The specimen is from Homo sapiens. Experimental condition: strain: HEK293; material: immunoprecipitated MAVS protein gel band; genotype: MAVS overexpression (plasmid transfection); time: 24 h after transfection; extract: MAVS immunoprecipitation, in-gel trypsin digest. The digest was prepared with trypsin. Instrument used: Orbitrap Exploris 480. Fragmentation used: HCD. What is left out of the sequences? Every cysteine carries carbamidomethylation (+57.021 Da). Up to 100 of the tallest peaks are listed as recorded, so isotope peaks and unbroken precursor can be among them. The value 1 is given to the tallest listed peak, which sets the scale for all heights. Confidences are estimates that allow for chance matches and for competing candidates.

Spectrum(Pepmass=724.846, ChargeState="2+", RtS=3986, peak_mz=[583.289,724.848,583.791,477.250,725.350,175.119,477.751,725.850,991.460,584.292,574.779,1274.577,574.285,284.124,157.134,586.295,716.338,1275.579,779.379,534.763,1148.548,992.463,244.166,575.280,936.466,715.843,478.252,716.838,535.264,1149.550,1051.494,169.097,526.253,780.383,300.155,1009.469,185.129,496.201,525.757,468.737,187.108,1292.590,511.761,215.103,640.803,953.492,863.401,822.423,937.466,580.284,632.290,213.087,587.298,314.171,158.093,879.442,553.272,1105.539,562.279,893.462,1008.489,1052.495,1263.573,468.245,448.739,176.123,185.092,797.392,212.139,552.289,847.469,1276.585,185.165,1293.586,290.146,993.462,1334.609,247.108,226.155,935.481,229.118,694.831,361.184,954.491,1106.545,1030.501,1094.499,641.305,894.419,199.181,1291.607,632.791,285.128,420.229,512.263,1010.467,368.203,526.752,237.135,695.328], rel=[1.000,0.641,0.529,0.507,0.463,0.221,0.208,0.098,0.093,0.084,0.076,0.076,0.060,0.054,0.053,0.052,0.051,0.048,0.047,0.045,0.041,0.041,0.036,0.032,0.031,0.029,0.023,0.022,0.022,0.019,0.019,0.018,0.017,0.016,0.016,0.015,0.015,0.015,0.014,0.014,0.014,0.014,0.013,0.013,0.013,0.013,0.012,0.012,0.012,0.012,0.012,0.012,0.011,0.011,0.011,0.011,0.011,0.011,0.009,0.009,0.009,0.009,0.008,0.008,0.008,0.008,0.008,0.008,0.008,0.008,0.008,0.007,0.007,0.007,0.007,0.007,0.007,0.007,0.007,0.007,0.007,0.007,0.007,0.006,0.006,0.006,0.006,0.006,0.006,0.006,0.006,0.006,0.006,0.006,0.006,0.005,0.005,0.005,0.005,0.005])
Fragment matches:
- 175.119: y1
- 290.146: y2
- 361.184: y3
- 586.295: y5
- 420.229: y7^2
- 448.739: y8^2
- 953.492: y9
- 477.250: y9^2
- 534.763: y10^2
- 583.289: y11^2
- 640.803: y12^2
- 169.097: b2
- 284.124: b3
- 496.201: b5
- 863.401: b9
- 580.284: b12^2
- 1274.577: b13
- 158.093: y1-NH3
- 822.423: y7-NH3
- 879.442: y8-NH3
- 935.481: y9-H2O
- 936.466: y9-NH3
- 468.245: y9-H2O^2
- 468.737: y9-NH3^2
- 1051.494: y10-NH3
- 525.757: y10-H2O^2
- 526.253: y10-NH3^2
- 1148.548: y11-NH3
- 574.285: y11-H2O^2
- 574.779: y11-NH3^2
- 1263.573: y12-NH3
- 632.290: y12-NH3^2
- 1334.609: y13-NH3
- 715.843: p-H2O^2
- 716.338: p-NH3^2
- 724.848: p^2
- 185.092: internal-DP-CO
- 213.087: internal-DP
- 368.203: internal-GGPR
- 176.123: y1 isotope
- 285.128: b3 isotope
- 477.751: y9^2 isotope
- 478.252: y9^2 2nd isotope
- 526.752: y10-NH3^2 isotope
- 535.264: y10^2 isotope
- 575.280: y11-NH3^2 isotope
- 583.791: y11^2 isotope
- 584.292: y11^2 2nd isotope
- 587.298: y5 isotope
- 632.791: y12-NH3^2 isotope
- 641.305: y12^2 isotope
- 716.838: p-NH3^2 isotope
- 725.350: p^2 isotope
- 725.850: p^2 2nd isotope
- 937.466: y9-NH3 isotope
- 954.491: y9 isotope
- 1052.495: y10-NH3 isotope
- 1149.550: y11-NH3 isotope
- 1275.579: b13 isotope
- 1276.585: b13 2nd isotope
Possible identities: {"PADPDGGPRPQADR": 0.99}
Mods: none; Elemental formula: C59H93N21O22; Explained intensity: 89%; Backbone bonds with an ion: 10 of 13; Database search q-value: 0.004; Protein match: Mitochondrial antiviral-signaling protein (MAVS, Q7Z434); Protein's organism: Homo sapiens; Measured neutral mass: 1447.677 Da; Residues the ladder does not order: P1-A2, P8-R9, P10-Q11